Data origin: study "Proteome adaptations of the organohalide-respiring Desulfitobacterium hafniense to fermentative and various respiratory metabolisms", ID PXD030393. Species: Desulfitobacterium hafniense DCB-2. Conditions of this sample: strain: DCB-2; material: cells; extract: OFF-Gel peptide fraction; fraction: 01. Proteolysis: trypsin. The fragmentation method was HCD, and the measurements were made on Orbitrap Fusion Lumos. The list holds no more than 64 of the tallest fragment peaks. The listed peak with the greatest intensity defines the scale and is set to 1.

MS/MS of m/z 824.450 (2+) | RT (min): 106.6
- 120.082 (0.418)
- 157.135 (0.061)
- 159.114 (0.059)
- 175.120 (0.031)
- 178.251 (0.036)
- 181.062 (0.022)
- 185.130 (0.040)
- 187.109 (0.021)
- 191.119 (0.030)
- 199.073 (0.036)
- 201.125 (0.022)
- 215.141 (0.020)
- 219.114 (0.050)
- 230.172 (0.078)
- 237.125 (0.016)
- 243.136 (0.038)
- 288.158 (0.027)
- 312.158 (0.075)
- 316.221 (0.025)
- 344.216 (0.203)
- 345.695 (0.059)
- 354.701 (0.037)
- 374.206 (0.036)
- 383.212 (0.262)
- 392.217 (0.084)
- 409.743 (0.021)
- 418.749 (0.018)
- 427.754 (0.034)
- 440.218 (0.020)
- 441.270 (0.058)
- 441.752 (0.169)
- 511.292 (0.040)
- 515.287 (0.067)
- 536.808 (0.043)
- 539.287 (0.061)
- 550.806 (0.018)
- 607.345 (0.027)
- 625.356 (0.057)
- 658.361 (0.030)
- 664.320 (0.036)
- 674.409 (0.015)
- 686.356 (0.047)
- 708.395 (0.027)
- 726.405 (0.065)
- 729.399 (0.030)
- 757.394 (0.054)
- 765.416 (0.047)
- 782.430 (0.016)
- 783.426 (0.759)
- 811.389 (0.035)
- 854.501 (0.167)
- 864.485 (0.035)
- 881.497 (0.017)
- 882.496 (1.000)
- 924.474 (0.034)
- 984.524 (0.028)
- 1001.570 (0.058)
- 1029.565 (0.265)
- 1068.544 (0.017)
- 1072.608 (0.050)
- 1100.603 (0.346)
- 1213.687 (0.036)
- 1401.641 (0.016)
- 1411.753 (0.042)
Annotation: 344.216 b1 +(+229.16)-N, 441.270 b2 +P, 625.356 b4 +PS, 726.405 b5 +T, 783.426 b6 +G, 882.496 b7 +V, 1029.565 b8 +F, 1100.603 b9 +A, 1213.687 b10 +L, 201.125 y2-H2O, 288.158 y3-H2O, 607.345 b4-H2O, 708.395 b5-H2O, 765.416 b6-H2O, 864.485 b7-H2O, 1411.753 b12-H2O, 316.221 a1, 854.501 a7, 1001.570 a8, 1072.608 a9, 157.135 int AL-CO, 159.114 int SV-CO, 185.130 int AL, 187.109 int SV, 191.119 int FA-CO, 215.141 int LE-CO, 219.114 int FA, 243.136 int LE, 440.218 int PPSTG, 539.287 int PPSTGV, 120.082 imm F, 230.172 whole tag
Putative peptide: (+229.16)-NPPSTGVFALESVT [near certain, 99%]
Modified residues: a TMT 6/10/11-plex tag on the N-terminus
Monoisotopic mass: 1646.8718 Da
Bonds covered: 9 of 13
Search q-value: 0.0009
Protein: Putative cell wall binding repeat 2-containing protein (Dhaf_4483, B8FWI6)
Protein's organism: Desulfitobacterium hafniense
Precursor neutral mass: 1646.885 Da
Order not fixed by the main ion series: P3-S4, E11-T14